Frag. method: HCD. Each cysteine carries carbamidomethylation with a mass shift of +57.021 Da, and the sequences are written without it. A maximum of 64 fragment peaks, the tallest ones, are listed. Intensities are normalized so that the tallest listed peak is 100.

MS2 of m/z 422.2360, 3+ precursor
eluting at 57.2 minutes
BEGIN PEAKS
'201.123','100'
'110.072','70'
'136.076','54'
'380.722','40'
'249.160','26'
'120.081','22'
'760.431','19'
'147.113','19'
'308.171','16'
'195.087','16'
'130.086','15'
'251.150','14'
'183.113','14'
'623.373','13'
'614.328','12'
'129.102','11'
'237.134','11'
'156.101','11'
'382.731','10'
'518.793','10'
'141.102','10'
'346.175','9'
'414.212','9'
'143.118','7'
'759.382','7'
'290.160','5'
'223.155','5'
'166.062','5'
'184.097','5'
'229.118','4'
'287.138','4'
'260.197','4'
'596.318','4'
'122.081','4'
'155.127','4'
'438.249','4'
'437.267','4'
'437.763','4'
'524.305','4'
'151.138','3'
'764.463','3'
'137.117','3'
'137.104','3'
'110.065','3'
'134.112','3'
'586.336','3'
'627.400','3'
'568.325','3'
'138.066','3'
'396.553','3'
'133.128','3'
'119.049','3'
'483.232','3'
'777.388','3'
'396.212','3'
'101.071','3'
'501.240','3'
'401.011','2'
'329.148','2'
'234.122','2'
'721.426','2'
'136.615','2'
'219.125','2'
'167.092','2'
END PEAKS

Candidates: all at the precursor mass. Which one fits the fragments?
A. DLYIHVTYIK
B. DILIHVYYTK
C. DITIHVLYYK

The answer is A, DLYIHVTYIK. Matching b and y ions: 9 for A, 3 for B and 3 for C.

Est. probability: 0.99
Annotation: a2 201.123, immonium H 110.072, immonium Y 136.076, y6++ 380.722, y6 760.431, y1 147.113, y1-NH3 130.086, int IH 251.150, y5 623.373, y1-H2O 129.102, int HV 237.134, y8++ 518.793, int YIH 414.212, int IH-CO 223.155, b2 229.118, y2 260.197, y7++ 437.267, y4 524.305